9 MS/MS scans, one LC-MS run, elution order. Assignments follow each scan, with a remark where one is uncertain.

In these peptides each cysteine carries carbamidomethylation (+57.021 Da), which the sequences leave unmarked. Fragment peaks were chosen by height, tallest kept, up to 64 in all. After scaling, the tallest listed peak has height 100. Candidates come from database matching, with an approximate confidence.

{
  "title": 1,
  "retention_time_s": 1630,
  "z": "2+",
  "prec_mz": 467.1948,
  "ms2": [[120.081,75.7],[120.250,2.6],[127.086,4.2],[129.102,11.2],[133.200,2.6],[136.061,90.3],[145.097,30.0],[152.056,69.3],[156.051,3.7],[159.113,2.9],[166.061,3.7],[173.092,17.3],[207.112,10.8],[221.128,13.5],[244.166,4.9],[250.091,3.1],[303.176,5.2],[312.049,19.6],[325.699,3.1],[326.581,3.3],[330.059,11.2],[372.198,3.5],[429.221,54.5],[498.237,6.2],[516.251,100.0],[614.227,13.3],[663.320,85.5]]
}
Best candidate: ATFSGS(+79.97)AGR [0.95]
Formula: C35H57N12O16P | Precursor mass error: -0.3 ppm | Explained intensity: 59%
Ions assigned: 120.081 (immonium F), 145.097 (a2), 173.092 (b2), 303.176 (y3), 372.198 (y4-H3PO4), 429.221 (y5-H3PO4), 516.251 (y6-H3PO4), 614.227 (y6), 663.320 (y7-H3PO4)

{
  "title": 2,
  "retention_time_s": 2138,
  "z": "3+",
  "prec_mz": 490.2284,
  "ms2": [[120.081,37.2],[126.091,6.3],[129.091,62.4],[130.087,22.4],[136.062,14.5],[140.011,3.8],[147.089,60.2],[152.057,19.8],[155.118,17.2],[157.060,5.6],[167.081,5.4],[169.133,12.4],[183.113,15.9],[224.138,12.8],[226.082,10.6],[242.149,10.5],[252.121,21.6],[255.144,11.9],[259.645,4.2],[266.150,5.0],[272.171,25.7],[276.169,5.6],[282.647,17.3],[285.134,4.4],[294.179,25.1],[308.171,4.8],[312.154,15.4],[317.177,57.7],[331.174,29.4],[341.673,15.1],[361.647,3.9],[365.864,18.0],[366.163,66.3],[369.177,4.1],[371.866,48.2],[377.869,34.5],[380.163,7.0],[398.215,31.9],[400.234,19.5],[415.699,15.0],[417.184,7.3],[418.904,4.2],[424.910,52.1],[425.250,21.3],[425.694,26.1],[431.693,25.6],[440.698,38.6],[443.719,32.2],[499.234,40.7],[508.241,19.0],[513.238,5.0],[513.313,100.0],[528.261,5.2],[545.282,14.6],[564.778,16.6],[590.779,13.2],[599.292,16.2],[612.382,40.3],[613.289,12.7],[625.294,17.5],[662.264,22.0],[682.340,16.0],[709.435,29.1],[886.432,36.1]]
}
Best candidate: ARST(+79.97)PS(+79.97)PVLQPR [0.65] or ARS(+79.97)TPS(+79.97)PVLQPR [0.30]
Ions assigned under the best match: 255.144 (y2-NH3), 272.171 (y2), 380.163 (b7-H3PO4^2), 398.215 (b4-H3PO4), 400.234 (y3), 513.313 (y4), 612.382 (y5), 662.264 (b6-H3PO4), 709.435 (y6)

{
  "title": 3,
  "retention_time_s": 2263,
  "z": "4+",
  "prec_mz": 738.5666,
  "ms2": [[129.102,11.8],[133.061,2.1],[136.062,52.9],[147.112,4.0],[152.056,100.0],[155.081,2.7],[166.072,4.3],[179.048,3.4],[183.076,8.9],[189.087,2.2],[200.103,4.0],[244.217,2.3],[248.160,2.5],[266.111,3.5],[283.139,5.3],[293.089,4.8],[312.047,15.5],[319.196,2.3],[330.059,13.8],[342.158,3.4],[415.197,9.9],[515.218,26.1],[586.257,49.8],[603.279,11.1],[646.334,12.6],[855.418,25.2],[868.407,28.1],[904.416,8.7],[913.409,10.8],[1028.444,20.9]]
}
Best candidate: RGEGDAPFS(+79.97)EPGTTSTQRPSS(+79.97)PETATK [0.35] or RGEGDAPFS(+79.97)EPGTTSTQRPS(+79.97)SPETATK [0.05] or RGEGDAPFSEPGTTS(+79.97)TQRPSS(+79.97)PETATK [0.05] or RGEGDAPFS(+79.97)EPGTTS(+79.97)TQRPSSPETATK [0.05]
Ions assigned under the best match: 129.102 (y1-H2O), 147.112 (y1), 248.160 (y2), 319.196 (y3), 342.158 (b7^2), 515.218 (b5), 586.257 (b6), 646.334 (y6), 904.416 (y17-H2O^2), 913.409 (y17^2), 1028.444 (b10-H3PO4)

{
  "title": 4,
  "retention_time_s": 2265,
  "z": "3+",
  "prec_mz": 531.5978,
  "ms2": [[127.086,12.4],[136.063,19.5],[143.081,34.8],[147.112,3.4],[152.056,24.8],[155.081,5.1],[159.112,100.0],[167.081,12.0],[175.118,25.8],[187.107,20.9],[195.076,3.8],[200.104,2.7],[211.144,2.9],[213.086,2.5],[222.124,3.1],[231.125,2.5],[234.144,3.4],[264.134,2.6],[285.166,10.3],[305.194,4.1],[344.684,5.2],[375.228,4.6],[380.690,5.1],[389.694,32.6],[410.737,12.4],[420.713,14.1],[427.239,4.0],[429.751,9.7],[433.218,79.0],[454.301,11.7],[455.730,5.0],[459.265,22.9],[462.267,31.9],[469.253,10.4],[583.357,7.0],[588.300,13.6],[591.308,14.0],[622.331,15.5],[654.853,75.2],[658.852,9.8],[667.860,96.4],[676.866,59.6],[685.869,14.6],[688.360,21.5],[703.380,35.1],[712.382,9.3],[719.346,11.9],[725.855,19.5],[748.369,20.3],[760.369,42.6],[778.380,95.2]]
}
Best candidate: AAGARPLTS(+79.97)PESLSR [0.55] or AAGARPLT(+79.97)SPESLSR [0.45]
Ions assigned under the best match: 143.081 (b2), 175.118 (y1), 200.104 (b3), 285.166 (internal GAR), 344.684 (y6^2), 427.239 (b5), 462.267 (y4), 591.308 (y5), 676.866 (y13-H3PO4^2), 688.360 (y6), 712.382 (y14-H3PO4^2), 725.855 (y13^2)

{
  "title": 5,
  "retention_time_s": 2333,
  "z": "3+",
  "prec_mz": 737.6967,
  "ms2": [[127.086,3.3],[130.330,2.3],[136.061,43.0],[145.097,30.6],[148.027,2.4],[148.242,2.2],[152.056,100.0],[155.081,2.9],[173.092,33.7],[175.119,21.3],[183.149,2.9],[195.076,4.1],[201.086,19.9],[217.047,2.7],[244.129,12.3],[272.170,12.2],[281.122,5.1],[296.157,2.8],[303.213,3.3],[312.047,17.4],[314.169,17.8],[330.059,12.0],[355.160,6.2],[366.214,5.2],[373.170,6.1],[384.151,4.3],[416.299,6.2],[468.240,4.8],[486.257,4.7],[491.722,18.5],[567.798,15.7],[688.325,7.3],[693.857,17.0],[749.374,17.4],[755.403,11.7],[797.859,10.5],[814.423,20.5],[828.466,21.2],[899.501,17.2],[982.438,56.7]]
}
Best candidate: TAAELLQSQGSQAGGS(+79.97)QTLKR [0.65] or TAAELLQSQGSQAGGSQT(+79.97)LKR [0.30]
Ions assigned under the best match: 145.097 (a2), 155.081 (b2-H2O), 173.092 (b2), 175.119 (y1), 244.129 (b3), 296.157 (internal AEL-H2O), 303.213 (y2), 314.169 (internal AEL), 355.160 (b4-H2O), 373.170 (b4), 416.299 (y3), 468.240 (b5-H2O), 486.257 (b5), 693.857 (y14-H3PO4^2), 797.859 (y15-H2O^2), 814.423 (b8), 828.466 (y8-H3PO4), 899.501 (y9-H3PO4)

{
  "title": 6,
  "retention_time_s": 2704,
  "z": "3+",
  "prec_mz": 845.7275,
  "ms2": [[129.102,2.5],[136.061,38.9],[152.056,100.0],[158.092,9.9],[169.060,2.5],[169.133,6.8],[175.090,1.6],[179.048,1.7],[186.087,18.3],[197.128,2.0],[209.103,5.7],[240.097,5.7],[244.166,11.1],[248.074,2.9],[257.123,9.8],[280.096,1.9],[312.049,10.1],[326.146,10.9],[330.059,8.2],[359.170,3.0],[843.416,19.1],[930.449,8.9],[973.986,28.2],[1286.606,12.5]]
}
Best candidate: NAASFPLRS(+79.97)PQPVCSPAGSEGTPK [0.90]
Formula: C105H168N31O38PS | Precursor mass error: -0.7 ppm | Explained intensity: 46%
Ions assigned: 129.102 (y1-H2O), 158.092 (a2), 169.060 (b2-NH3), 169.133 (internal PV-CO), 186.087 (b2), 197.128 (internal PV), 240.097 (b3-NH3), 244.166 (y2), 257.123 (b3), 326.146 (b4-H2O), 843.416 (y9), 930.449 (y10), 973.986 (y19-H3PO4^2), 1286.606 (y13)

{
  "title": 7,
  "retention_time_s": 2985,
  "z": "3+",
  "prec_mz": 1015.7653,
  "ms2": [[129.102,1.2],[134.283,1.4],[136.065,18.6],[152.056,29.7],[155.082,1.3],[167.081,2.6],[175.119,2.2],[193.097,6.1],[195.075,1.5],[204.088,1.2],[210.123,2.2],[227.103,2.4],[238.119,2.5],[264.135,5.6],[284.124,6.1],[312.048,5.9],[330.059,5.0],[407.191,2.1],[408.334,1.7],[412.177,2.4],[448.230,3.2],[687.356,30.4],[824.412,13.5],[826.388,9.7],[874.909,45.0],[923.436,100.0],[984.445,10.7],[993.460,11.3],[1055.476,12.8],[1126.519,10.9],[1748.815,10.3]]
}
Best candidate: GYDSGPEGGAAAS(+79.97)PPPDAELAACHPAAWSR [0.75] or GYDS(+79.97)GPEGGAAASPPPDAELAACHPAAWSR [0.10]
Ions assigned under the best match: 155.082 (internal GP), 175.119 (y1), 193.097 (a2), 227.103 (internal PE), 284.124 (internal GPE), 407.191 (internal PPPD), 448.230 (y3), 687.356 (y6), 824.412 (y7), 826.388 (y15^2), 874.909 (y16^2), 923.436 (y17^2), 984.445 (y8), 993.460 (y19-H3PO4^2), 1055.476 (y9), 1126.519 (y10), 1748.815 (y16)

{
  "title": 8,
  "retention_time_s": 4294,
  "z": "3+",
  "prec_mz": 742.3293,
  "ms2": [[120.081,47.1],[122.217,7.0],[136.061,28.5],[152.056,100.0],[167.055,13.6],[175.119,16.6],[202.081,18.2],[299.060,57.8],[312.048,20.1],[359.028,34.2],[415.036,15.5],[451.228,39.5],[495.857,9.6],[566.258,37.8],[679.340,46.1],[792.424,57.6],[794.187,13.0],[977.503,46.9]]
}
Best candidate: SNIS(+79.97)PNFNFM(+15.99)GQLLDFER [0.90]
Formula: C95H142N25O33PS | Precursor mass error: +0.0 ppm | Explained intensity: 51% | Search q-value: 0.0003
Ions assigned: 120.081 (immonium F), 175.119 (y1), 202.081 (b2), 451.228 (y3), 566.258 (y4), 679.340 (y5), 792.424 (y6), 977.503 (y8)

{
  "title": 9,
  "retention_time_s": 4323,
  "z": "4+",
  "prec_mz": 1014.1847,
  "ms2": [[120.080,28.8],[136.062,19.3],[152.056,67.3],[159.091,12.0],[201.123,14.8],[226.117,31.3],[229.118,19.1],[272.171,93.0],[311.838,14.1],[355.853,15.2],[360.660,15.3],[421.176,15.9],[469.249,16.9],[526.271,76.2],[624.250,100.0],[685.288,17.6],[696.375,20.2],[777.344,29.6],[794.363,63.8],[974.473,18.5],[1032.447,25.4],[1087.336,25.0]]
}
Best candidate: DLQSEFGITGDPQPSSFSPSSWCQGASQDYGLGGAS(+79.97)PR [0.60]
Ions assigned: 120.080 (immonium F), 159.091 (immonium W), 201.123 (a2), 226.117 (internal PQ), 229.118 (b2), 272.171 (y2), 360.660 (y7-NH3^2), 469.249 (y5-H3PO4), 526.271 (y6-H3PO4), 624.250 (y6), 696.375 (y8-H3PO4), 777.344 (b7), 794.363 (y8), 974.473 (y10-H3PO4)

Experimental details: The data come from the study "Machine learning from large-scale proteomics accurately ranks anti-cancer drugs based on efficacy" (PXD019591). The sample analysed here came from Homo sapiens. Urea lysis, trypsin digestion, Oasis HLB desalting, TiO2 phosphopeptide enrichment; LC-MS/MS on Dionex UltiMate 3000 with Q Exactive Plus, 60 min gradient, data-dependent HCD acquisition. Experimental condition: material: cancer cell line. Digestion of the proteins employed trypsin. Spectra were acquired on Q Exactive Plus.